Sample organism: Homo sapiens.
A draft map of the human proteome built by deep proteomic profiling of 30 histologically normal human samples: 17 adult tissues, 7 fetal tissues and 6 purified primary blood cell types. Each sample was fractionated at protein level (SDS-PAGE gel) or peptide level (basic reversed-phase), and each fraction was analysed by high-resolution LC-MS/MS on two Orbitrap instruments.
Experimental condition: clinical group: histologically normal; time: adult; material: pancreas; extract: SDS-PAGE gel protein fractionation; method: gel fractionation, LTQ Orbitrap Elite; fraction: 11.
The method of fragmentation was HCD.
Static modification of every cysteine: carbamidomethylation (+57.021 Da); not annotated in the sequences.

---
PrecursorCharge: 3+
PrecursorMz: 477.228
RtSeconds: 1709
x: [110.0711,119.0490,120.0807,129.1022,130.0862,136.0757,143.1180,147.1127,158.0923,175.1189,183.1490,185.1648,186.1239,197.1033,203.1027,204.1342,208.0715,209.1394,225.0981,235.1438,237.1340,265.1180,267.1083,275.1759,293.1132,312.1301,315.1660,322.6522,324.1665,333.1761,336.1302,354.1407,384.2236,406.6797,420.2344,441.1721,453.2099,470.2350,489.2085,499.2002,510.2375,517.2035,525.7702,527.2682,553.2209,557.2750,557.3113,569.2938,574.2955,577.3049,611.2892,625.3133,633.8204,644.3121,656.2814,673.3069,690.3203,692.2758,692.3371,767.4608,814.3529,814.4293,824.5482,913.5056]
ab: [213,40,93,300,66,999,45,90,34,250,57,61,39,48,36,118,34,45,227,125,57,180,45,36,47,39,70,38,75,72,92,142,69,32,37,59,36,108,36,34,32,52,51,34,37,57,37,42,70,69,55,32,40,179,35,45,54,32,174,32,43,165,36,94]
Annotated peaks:
136.0757: Y immonium
129.1022: y1-H2O
225.0981: SH internal
110.0711: H immonium
265.1180: a2
354.1407: ESH internal
204.1342: y2
470.2350: y4
336.1302: ESH-H2O internal
147.1127: y1
324.1665: SHV internal
333.1761: y3
315.1660: y3-H2O
130.0862: y1-NH3
441.1721: SSHE internal
557.2750: y5
237.1340: HV internal
517.2035: b4
525.7702: y10++
197.1033: SH-CO internal
293.1132: b2
209.1394: HV-CO internal
267.1083: HE internal
186.1239: y2-H2O
312.1301: SSH internal
322.6522: y6++
489.2085: a4
453.2099: y4-NH3
499.2002: b4-H2O
Proposed peptide: YESHVGISSHEGK
ID confidence: near certain, 99%
Modifications: none
Monoisotopic mass: 1428.6634 Da
Explained intensity: 60%
Bond coverage: 9 of 12
Protein: 1,4-alpha-glucan-branching enzyme (GBE1, Q04446)
Protein positions: 200-212
Protein's organism: Homo sapiens